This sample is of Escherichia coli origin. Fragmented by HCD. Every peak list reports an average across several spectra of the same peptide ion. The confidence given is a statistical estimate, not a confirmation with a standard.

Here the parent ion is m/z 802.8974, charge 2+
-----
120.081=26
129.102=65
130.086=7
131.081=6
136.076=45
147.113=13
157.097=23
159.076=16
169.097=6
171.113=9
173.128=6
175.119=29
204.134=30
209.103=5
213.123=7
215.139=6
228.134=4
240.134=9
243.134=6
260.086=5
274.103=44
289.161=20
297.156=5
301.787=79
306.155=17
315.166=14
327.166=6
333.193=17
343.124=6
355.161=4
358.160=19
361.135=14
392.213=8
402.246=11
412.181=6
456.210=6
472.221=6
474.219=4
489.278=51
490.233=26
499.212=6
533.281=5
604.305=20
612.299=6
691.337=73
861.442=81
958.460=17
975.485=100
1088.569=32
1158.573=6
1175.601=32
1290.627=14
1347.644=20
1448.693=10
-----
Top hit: GVTGDSLNGLSDSLNR - very strong, 99%
Elemental formula: C64H109N21O27 | Calculated monoisotopic mass: 1603.7802 Da | Bond coverage: 13 of 15 | Source protein: Pyruvate dehydrogenase [ubiquinone] (poxB, P07003) | Protein's organism: Escherichia coli | Order taken from the database: G1-V2, G9-L10
Labelled peaks:
-----
120.081=26 ?
129.102=65 a2
130.086=7 ?
131.081=6 internal TG-CO
136.076=45 ?
147.113=13 ?
157.097=23 b2
159.076=16 internal TG
169.097=6 ?
171.113=9 internal GL
173.128=6 ?
175.119=29 y1
204.134=30 ?
209.103=5 ?
213.123=7 ?
215.139=6 ?
228.134=4 internal LN
240.134=9 b3-H2O
243.134=6 ?
260.086=5 internal GDS
274.103=44 internal TGD
289.161=20 y2
297.156=5 b4-H2O
301.787=79 ?
306.155=17 ?
315.166=14 b4
327.166=6 ?
333.193=17 ?
343.124=6 ?
355.161=4 ?
358.160=19 ?
361.135=14 internal TGDS
392.213=8 ?
402.246=11 y3
412.181=6 b5-H2O
456.210=6 ?
472.221=6 ?
474.219=4 ?
489.278=51 y4
490.233=26 ?
499.212=6 b6-H2O
533.281=5 ?
604.305=20 y5
612.299=6 b7-H2O
691.337=73 y6
861.442=81 y8
958.460=17 y9-NH3
975.485=100 y9
1088.569=32 y10
1158.573=6 y11-NH3
1175.601=32 y11
1290.627=14 y12
1347.644=20 y13
1448.693=10 y14
-----